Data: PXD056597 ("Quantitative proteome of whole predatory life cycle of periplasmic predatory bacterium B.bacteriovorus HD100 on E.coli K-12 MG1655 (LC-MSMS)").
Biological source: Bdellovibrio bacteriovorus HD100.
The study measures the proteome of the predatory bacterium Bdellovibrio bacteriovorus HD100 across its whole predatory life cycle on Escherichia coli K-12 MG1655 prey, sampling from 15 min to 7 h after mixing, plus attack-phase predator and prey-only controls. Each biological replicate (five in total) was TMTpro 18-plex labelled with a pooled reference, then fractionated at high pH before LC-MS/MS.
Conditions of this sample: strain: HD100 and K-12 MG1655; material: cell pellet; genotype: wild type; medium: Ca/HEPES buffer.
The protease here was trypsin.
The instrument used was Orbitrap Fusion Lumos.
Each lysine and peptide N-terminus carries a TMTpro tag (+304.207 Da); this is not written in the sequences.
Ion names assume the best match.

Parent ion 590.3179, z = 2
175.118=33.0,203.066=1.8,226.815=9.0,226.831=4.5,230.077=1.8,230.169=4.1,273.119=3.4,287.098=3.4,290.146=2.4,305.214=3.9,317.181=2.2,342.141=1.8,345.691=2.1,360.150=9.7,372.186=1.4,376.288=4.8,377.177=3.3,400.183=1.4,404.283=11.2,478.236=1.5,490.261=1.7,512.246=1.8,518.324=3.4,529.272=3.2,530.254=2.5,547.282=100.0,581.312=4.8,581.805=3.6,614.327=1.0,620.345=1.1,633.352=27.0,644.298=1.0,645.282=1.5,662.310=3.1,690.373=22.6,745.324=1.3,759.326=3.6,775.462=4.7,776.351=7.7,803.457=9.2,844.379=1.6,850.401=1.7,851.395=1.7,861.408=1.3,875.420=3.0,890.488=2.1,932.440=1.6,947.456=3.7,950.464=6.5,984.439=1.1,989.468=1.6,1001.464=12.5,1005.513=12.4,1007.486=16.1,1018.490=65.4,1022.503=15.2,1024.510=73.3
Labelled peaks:
y1 +R	175.118
y2 +D	290.146
y3 +S	377.177
y4 +I	490.261
y5 +G	547.282
y6 +D	662.310
y7 +N	776.351
b1 +V	404.283
b2 +N	518.324
b3 +D	633.352
b4 +G	690.373
b5 +I	803.457
b6 +S	890.488
b7 +D	1005.513
y2-NH3	273.119
y3-NH3	360.150
y5-H2O	529.272
y5-NH3	530.254
y6-H2O	644.298
y6-NH3	645.282
y7-NH3	759.326
a1	376.288
a5	775.462
prec-H2O^2	581.312
prec-NH3^2	581.805
internal SD	203.066
internal ND	230.077
internal NDG	287.098
internal NDGI	400.183
tag ion	305.214
Assignment: VNDGISDR - 0.99
Formula: C42[13C]7H83N13[15N]2O18; Monoisotopic mass: 1178.6216 Da; Intensity explained: 55%; Backbone bonds with an ion: 7 of 7; Source protein: Uncharacterized protein (Bd1797, Q6MM47); Protein positions: 218-225; Observed mass: 1178.621 Da